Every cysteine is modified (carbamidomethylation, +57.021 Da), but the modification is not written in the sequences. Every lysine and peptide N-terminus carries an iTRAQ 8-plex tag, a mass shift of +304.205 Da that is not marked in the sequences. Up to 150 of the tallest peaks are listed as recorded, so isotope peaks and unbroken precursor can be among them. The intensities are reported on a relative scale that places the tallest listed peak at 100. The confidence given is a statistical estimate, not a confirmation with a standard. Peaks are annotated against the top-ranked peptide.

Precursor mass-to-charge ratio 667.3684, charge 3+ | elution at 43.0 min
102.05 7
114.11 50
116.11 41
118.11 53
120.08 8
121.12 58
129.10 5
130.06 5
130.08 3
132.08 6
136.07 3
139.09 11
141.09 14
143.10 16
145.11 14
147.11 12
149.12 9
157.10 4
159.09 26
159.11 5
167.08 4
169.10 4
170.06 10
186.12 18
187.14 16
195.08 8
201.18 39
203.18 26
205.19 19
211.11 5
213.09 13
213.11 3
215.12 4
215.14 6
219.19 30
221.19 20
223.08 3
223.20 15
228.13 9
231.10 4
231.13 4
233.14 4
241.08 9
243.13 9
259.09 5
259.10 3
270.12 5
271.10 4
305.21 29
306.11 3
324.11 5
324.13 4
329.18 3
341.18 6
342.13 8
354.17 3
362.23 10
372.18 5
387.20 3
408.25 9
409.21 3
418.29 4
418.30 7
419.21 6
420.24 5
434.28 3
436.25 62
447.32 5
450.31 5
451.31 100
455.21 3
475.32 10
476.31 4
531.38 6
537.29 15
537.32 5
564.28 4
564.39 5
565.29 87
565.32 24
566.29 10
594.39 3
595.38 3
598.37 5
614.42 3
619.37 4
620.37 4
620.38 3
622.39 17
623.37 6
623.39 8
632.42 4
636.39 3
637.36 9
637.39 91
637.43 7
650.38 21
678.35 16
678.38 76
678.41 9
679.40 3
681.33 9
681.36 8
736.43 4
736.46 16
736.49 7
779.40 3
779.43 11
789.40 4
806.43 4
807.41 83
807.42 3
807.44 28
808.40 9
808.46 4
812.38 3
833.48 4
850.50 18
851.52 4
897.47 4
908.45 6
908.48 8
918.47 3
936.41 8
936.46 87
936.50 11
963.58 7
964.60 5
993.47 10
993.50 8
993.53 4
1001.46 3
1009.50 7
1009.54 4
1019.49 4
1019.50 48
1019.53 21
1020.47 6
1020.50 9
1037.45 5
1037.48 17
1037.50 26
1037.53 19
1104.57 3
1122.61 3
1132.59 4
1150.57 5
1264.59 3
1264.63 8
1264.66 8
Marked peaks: y1 +K = 451.31, y2 +W = 637.39, y3 +V = 736.46, y4 +N = 850.50, y5 +I = 963.58, b1 +M = 436.25, b2 +E = 565.29, b3 +L = 678.38, b4 +E = 807.41, b5 +E = 936.46, b6 +T = 1037.50, b7 +I = 1150.57, b8 +N = 1264.63, y1-NH3 = 434.28, y2-NH3 = 620.37, y4-NH3 = 833.48, b4-H2O = 789.40, b6-H2O = 1019.50, b7-H2O = 1132.59, a1 = 408.25, a2 = 537.29, a3 = 650.38, internal TI-CO = 187.14, internal TI = 215.14, internal IN = 228.13, internal EE-H2O = 241.08, internal EL = 243.13, internal EE = 259.09, internal TIN = 329.18, imm. E = 102.05, imm. W = 159.09, tag ion = 305.21, tag reporter = 114.11, tag reporter = 116.11, tag reporter = 118.11, tag reporter = 121.12, b2 iso1 = 566.29
Possible peptides:
1. MELEETINVWK, probability 99%
Modified residues: only the fixed ones
Molecular formula: C76[13C]14H146N20[15N]2O26S
Matched intensity: 56%
Cleavages seen: 10 of 10
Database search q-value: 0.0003
From protein: NADH dehydrogenase [ubiquinone] 1 alpha subcomplex subunit 6 (NDUFA6, A0ABI7ZHZ0)
Observed mass: 1999.083 Da
Residues whose order the peaks leave open: none

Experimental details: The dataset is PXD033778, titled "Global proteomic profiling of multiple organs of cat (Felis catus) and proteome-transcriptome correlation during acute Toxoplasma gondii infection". Organism: Felis catus. Sample conditions: time: 7 days post-infection. Proteins were digested with trypsin. Spectra were acquired on TripleTOF 5600.